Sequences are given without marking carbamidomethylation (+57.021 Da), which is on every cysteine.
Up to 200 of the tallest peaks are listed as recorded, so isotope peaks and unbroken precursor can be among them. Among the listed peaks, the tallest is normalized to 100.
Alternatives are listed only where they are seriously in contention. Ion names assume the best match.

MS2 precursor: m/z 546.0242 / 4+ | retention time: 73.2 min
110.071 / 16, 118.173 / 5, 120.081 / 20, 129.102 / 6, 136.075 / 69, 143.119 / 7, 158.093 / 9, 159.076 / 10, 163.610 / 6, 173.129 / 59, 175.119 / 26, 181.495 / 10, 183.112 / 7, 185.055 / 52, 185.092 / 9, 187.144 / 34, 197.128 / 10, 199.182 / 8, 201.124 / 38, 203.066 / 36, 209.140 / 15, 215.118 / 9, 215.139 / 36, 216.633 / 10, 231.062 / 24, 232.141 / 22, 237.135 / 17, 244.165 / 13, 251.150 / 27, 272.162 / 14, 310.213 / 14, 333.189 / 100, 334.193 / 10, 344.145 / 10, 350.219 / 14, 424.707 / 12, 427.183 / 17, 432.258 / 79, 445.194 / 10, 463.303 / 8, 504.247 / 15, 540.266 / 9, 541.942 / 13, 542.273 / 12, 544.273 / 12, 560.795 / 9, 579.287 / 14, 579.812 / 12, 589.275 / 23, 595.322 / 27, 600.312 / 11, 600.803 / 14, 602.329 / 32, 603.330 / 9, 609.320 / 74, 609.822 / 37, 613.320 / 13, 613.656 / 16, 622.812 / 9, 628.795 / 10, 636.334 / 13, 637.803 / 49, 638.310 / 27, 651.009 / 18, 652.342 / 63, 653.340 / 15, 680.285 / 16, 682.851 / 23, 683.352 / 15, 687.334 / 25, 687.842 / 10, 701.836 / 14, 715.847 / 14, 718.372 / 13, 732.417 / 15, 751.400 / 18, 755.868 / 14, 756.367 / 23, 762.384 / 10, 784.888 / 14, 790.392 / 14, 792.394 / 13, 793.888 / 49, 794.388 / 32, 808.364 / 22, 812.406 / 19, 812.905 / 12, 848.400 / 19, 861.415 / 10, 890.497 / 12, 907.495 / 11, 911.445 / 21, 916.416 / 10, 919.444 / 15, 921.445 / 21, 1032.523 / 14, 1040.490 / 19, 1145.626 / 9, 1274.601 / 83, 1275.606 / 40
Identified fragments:
ion	m/z
H immonium	110.071
Y immonium	136.075
y1-NH3	158.093
TG internal	159.076
VT-CO internal	173.129
y1	175.119
VT-H2O internal	183.112
LT-CO internal	187.144
VP internal	197.128
VT internal	201.124
a2	203.066
HV-CO internal	209.140
y2-NH3	215.118
LT internal	215.139
y4²⁺	216.633
b2	231.062
y2	232.141
HV internal	237.135
IH internal	251.150
y3	333.189
y3+i	334.193
b3	344.145
IHV internal	350.219
b4-H2O	427.183
y4	432.258
b4	445.194
IIHV internal	463.303
y13³⁺	504.247
b5-H2O	540.266
y14³⁺	541.942
y14³⁺+i	542.273
y10²⁺	589.275
y5	595.322
y16³⁺	613.320
y16³⁺+i	613.656
y11-H2O²⁺	628.795
y11²⁺	637.803
y11²⁺+i	638.310
y17³⁺	651.009
y6	652.342
y6+i	653.340
PHECVG internal	680.285
y12²⁺	687.334
y12²⁺+i	687.842
b12²⁺	715.847
y13²⁺	755.868
b13-H2O²⁺	756.367
b14-H2O²⁺	784.888
b14²⁺	793.888
b14²⁺+i	794.388
y14²⁺	812.406
y14²⁺+i	812.905
b8	907.495
y8	911.445
y9	1040.490
y11	1274.601
y11+i	1275.606
Interpretation: DDLTIIHVPHECVGYVTGR
Match probability: 0.99
Next best: none in contention
Modified residues: only the fixed ones
Elemental formula: C95H149N27O30S
Monoisotopic mass: 2180.0684 Da
Explained intensity: 67%
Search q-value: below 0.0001
Species: Toxoplasma gondii
Observed mass: 2180.068 Da
Order not fixed by the main ion series: none

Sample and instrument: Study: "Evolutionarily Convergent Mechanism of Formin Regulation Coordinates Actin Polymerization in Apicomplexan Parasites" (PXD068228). Sample species: Toxoplasma gondii ME49. The sample: strain: ME49; extract: in-gel tryptic digest. The proteins had been digested by trypsin. The measurements were made on Orbitrap Eclipse.